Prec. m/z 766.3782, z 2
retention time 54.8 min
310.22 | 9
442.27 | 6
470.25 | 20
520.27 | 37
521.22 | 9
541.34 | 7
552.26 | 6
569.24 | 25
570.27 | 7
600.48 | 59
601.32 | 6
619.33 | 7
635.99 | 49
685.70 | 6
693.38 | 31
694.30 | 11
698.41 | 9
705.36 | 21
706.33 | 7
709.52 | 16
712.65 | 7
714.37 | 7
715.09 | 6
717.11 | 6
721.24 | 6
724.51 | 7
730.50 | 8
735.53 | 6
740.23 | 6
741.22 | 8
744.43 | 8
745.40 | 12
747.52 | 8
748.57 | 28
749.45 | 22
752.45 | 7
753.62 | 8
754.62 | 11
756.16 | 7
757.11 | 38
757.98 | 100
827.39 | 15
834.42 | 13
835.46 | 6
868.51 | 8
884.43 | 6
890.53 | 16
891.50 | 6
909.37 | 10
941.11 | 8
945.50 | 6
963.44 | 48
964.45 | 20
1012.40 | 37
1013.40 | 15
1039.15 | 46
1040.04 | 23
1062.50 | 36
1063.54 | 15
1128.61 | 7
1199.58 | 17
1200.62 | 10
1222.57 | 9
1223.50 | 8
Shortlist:
1) NFAHVEEGQPIYK [99%]
Modifications: none | Elemental formula: C70H102N18O21 | Calculated mass: 1530.7467 Da | Error: -3.2 ppm | Explained intensity: 59% | Bond coverage: 11 of 12 | Measured neutral mass: 1530.742 Da | Order not shown by the fragments: P10-I11
Fragment ions:
310.22 | 9 = y2
442.27 | 6 = a4
470.25 | 20 = b4
520.27 | 37 = y4
521.22 | 9 = y4+i
541.34 | 7 = a5
552.26 | 6 = b5-NH3
569.24 | 25 = b5
570.27 | 7 = b5+i
600.48 | 59 = y10²⁺
601.32 | 6 = unassigned
619.33 | 7 = unassigned
635.99 | 49 = y11²⁺
685.70 | 6 = unassigned
693.38 | 31 = b12²⁺
694.30 | 11 = unassigned
698.41 | 9 = b6
705.36 | 21 = y6
706.33 | 7 = y6+i
709.52 | 16 = y12²⁺
712.65 | 7 = unassigned
714.37 | 7 = unassigned
715.09 | 6 = unassigned
717.11 | 6 = unassigned
721.24 | 6 = unassigned
724.51 | 7 = unassigned
730.50 | 8 = unassigned
735.53 | 6 = unassigned
740.23 | 6 = unassigned
741.22 | 8 = unassigned
744.43 | 8 = unassigned
745.40 | 12 = unassigned
747.52 | 8 = unassigned
748.57 | 28 = unassigned
749.45 | 22 = unassigned
752.45 | 7 = unassigned
753.62 | 8 = unassigned
754.62 | 11 = unassigned
756.16 | 7 = unassigned
757.11 | 38 = p-H2O²⁺
757.98 | 100 = unassigned
827.39 | 15 = b7
834.42 | 13 = y7
835.46 | 6 = y7+i
868.51 | 8 = unassigned
884.43 | 6 = b8
890.53 | 16 = unassigned
891.50 | 6 = unassigned
909.37 | 10 = unassigned
941.11 | 8 = unassigned
945.50 | 6 = y8-H2O
963.44 | 48 = y8
964.45 | 20 = y8+i
1012.40 | 37 = b9
1013.40 | 15 = b9+i
1039.15 | 46 = unassigned
1040.04 | 23 = unassigned
1062.50 | 36 = y9
1063.54 | 15 = y9+i
1128.61 | 7 = unassigned
1199.58 | 17 = y10
1200.62 | 10 = y10+i
1222.57 | 9 = b11
1223.50 | 8 = b11+i

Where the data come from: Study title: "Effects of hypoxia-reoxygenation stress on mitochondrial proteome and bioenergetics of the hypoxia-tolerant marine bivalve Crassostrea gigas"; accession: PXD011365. The sample originates from Magallana gigas. Sample conditions: material: gill mitochondria; extract: phosphoprotein-enriched mitochondrial proteins. Proteins were proteolysed with trypsin. Tandem mass spectra were obtained by CID. Fragment masses are of low resolution, good to about 0.5 m/z.